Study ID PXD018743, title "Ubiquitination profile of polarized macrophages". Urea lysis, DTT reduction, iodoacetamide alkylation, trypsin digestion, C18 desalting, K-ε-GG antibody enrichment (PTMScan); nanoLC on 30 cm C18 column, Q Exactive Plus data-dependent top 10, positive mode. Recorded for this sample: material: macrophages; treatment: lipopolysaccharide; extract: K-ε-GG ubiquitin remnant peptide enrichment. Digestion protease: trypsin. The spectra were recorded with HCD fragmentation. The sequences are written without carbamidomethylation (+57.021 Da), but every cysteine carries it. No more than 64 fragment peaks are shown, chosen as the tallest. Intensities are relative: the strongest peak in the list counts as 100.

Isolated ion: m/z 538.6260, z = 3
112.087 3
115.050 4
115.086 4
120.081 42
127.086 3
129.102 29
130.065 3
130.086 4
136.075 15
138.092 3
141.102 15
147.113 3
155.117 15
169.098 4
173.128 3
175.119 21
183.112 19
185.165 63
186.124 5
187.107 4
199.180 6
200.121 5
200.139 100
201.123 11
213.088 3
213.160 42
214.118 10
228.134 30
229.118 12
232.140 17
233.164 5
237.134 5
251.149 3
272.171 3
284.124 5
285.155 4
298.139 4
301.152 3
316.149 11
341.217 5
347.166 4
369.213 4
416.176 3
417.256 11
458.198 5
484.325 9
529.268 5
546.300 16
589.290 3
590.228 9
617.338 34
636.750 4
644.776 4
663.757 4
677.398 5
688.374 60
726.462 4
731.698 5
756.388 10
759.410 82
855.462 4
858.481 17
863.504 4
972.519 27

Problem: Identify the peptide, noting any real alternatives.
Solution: NILDSVNVAAAEK[GG]R [very high, 99%]

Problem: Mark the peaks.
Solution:
ion	m/z
a2	200.139
y6	759.410
y5	688.374
y4	617.338
b2	228.134
y8	972.519
y1	175.119
y7	858.481
y3	546.300
internal LD	229.118
internal LDS	316.149
y2	417.256
internal LD-CO	201.123
internal VN	214.118
b7	756.388
b3	341.217
y3-NH3	529.268
internal VN-CO	186.124
internal LDS-H2O	298.139
internal SV	187.107
b8	855.462
internal SV-H2O	169.098
internal NVA	285.155
immonium R-NH3	112.087
internal DSVN	416.176
internal SVN	301.152

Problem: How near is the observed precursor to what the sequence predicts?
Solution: Compared with the calculated m/z (538.6250), the error amounts to +1.8 ppm.

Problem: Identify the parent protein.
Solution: Mitofusin-1 (Mfn1, Q811U4), residues 353 to 366.